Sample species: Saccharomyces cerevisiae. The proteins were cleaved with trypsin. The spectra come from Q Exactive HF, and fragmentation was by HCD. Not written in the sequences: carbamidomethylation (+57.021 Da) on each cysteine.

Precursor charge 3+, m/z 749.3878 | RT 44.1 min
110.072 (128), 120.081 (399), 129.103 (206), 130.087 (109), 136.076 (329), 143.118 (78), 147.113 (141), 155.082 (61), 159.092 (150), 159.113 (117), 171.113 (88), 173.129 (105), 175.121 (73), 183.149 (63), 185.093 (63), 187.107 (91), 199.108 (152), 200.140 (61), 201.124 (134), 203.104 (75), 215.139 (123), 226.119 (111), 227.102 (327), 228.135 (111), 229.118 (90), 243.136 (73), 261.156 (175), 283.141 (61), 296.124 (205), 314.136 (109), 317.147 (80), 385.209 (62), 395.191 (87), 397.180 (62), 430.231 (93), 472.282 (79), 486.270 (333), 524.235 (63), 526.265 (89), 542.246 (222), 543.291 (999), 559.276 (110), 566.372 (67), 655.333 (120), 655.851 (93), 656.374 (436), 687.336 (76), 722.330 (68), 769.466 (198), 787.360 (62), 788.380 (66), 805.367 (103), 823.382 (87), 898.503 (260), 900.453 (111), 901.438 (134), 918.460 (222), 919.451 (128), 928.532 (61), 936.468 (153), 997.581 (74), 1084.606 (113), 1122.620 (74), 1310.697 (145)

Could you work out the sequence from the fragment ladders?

The neutral mass of the precursor (m/z 749.3878, 3+) is 2245.142 Da.

y ladder, read from the C-terminal end, beginning with water plus a proton (19.018):
y1 147.113: +128.095 = K
y2 261.156: +114.043 = N
y4 486.270: +225.114 = maybe P + Q; order not shown
y5 543.291: +57.021 = G
y6 656.374: +113.083 = L/I
y7 769.466: +113.092 = L/I
y8 898.503: +129.037 = E
y9 997.581: +99.078 = V
y10 1084.606: +87.025 = S
y12 1310.697: +226.091 = maybe E + P; order not shown
Step from the final y ion to the whole peptide (MH+): 935.45 = residues left unassigned

The b series goes from the N-terminus, and its starting value is a proton (1.007):
b2 203.104: +202.097 = maybe A + M, or T + T; order not shown
b3 317.147: +114.043 = N
b4 430.231: +113.084 = L/I
b5 559.276: +129.045 = E
b6 722.330: +163.054 = Y
b7 823.382: +101.052 = T
b8 936.468: +113.086 = L/I

Result: [202.097]NLEYTL[226.091]SVELLG[225.114]NK, incomplete where a mass is shown. Each L may be isoleucine.

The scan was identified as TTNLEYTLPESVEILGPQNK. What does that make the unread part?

202.097: TT, 202.095 by calculation
226.091: PE, 226.095 by calculation
225.114: PQ, 225.111 by calculation
Its calculated mass is 2245.148 Da, and the precursor gives 2245.142.

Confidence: 99%
Labelled peaks: 543.291 y5 | 656.374 y6 | 486.270 y4 | 136.076 Imm-Y | 227.102 int. PE | 898.503 y8 | 542.246 b5-NH3 | 918.460 b8-H2O | 129.103 y1-H2O | 296.124 int. PES-H2O | 769.466 y7 | 261.156 y2 | 936.468 b8 | 199.108 int. PE-CO | 1310.697 y12 | 147.113 y1 | 201.124 int. VE-CO | 919.451 b8-NH3 | 215.139 int. TL | 655.333 int. PESVEI | 159.113 int. SV-CO | 1084.606 y10 | 228.135 int. NL | 900.453 y16-NH3++ | 226.119 int. PQ | 559.276 b5 | 130.087 y1-NH3 | 314.136 int. PES | 805.367 b7-H2O | 655.851 y12++ | 430.231 b4 | 187.107 int. SV | 229.118 int. VE | 526.265 y5-NH3 | 171.113 int. LG | 823.382 b7 | 317.147 b3 | 143.118 int. LG-CO | 203.104 b2 | 997.581 y9 | 243.136 int. LE | 722.330 b6 | 185.093 b2-H2O | 200.140 int. NL-CO | 283.141 int. GPQ | 155.082 int. GP